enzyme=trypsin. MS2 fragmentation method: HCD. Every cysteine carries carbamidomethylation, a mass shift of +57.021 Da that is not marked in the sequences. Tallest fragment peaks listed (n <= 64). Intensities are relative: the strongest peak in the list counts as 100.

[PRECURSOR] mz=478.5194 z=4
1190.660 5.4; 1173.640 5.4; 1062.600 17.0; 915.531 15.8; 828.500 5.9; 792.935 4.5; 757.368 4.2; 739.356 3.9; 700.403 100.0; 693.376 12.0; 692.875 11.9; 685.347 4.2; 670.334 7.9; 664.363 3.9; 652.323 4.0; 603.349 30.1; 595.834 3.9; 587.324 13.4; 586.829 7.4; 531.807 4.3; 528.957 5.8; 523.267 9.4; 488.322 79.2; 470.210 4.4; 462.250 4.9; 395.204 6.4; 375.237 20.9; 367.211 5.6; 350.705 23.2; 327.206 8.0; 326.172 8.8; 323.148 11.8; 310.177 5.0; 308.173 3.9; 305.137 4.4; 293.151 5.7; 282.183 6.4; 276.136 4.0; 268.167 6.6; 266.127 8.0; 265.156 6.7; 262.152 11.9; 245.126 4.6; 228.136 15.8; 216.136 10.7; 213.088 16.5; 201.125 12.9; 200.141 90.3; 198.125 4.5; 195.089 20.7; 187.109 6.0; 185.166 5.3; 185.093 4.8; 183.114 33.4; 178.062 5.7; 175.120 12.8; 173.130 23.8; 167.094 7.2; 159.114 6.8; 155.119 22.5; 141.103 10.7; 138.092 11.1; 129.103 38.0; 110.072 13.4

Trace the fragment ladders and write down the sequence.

The uncharged mass of the precursor at m/z 478.5194 (4+) is 1910.048 Da.

The y series is read from the C-terminus and starts from water plus a proton (19.018):
y1 175.120: +156.102 = R
y2 262.152: +87.032 = S
y3 375.237: +113.085 = L/I
y4 488.322: +113.085 = L/I
y5 603.349: +115.027 = D
y6 700.403: +97.054 = P
y7 828.500: +128.097 = K
y8 915.531: +87.031 = S
y9 1062.600: +147.069 = F
y10 1190.660: +128.060 = Q
Step from the last y ion to MH+: 720.40 = a gap, left open

From the N-terminus, the b series, with one proton (1.007) as its origin:
b2 228.136: +227.129 = a gap (could be A + R, or L/I + N, or Q + V, in either order)
b3 327.206: +99.070 = V

b 327.206 plus y 1190.660 differs from the neutral mass plus two protons by 394.20 = a gap, left open

Reading, N- to C-terminus: <gap 227.129>V<gap 394.20>QFSKPDLLSR (unresolved stretches are given as masses). L is written for L/I.

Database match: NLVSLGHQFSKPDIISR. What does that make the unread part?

NL accounts for the 227.129 gap (calc. 227.127).
SLGH accounts for the 394.20 gap (calc. 394.196).
The peptide's calculated mass is 1910.037 Da.

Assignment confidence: 0.99
Fragment annotation:
* 175.120 = y1
* 262.152 = y2
* 375.237 = y3
* 488.322 = y4
* 603.349 = y5
* 700.403 = y6
* 350.705 = y6++
* 828.500 = y7
* 915.531 = y8
* 1062.600 = y9
* 531.807 = y9++
* 1190.660 = y10
* 595.834 = y10++
* 664.363 = y11++
* 692.875 = y12++
* 462.250 = y12+++
* 792.935 = y14++
* 528.957 = y14+++
* 228.136 = b2
* 327.206 = b3
* 245.126 = y2-NH3
* 1173.640 = y10-NH3
* 586.829 = y10-H2O++
* 587.324 = y10-NH3++
* 310.177 = b3-NH3
* 200.141 = a2
* 159.114 = internal VS-CO
* 167.094 = internal GH-CO
* 173.130 = internal SL-CO
* 183.114 = internal SL-H2O
* 185.093 = internal PD-CO
* 187.109 = internal VS
* 195.089 = internal GH
* 198.125 = internal SK-H2O
* 201.125 = internal SL
* 213.088 = internal PD
* 216.136 = internal SK
* 266.127 = internal HQ
* 276.136 = internal QF
* 308.173 = internal LGH
* 323.148 = internal GHQ
* 326.172 = internal PDI
* 395.204 = internal SLGH
* 110.072 = immonium H
* 693.376 = y12++ iso1